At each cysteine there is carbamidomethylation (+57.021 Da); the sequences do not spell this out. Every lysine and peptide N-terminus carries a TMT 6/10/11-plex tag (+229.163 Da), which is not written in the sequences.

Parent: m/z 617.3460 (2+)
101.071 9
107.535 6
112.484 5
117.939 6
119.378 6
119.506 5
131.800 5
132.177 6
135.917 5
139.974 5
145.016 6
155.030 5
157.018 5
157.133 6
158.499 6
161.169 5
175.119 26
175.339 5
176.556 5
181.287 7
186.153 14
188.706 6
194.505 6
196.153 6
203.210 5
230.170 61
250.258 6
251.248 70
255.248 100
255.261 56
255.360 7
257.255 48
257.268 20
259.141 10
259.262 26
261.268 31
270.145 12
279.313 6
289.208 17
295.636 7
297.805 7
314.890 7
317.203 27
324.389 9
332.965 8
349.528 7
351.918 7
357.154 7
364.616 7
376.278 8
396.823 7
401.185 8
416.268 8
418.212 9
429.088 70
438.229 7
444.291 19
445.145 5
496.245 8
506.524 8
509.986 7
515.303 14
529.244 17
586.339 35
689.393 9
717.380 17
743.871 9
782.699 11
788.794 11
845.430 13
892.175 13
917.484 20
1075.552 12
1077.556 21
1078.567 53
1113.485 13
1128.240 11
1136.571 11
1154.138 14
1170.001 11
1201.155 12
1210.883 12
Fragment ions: 101.071 = imm. Q, 175.119 = y1, 230.170 = whole tag, 259.141 = y2-NH3, 289.208 = a1, 317.203 = b1, 515.303 = b3, 586.339 = b4, 717.380 = b5, 845.430 = b6, 917.484 = y8
Best hit: SPTAMQITR
Confidence: fairly confident
Mods: only the fixed ones; Molecular formula: C49[13C]4H93N14[15N]O16S; Calculated mass: 1232.6750 Da; Error: +2.0 ppm; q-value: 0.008; From protein: Mitochondrial glutamate carrier 1 (A0A3Q2CF16); Residues: 156-164; Species: Cyprinodon variegatus; Order not fixed by the main ion series: P2-T3, I7-T8

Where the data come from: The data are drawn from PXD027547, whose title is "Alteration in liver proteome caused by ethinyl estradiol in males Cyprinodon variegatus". organism=Cyprinodon variegatus. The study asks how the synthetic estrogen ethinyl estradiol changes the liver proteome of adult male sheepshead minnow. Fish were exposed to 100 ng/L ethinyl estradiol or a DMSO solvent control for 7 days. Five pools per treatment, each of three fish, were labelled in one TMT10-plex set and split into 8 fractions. Conditions of this sample: run type: fraction series; material: liver; sex: male; TMT mix: 5 ethinyl estradiol 100 ng/L pools and 5 solvent control (DMSO) pools; time: 7 days exposure. Cleaved with trypsin. Measured on LTQ Orbitrap Elite.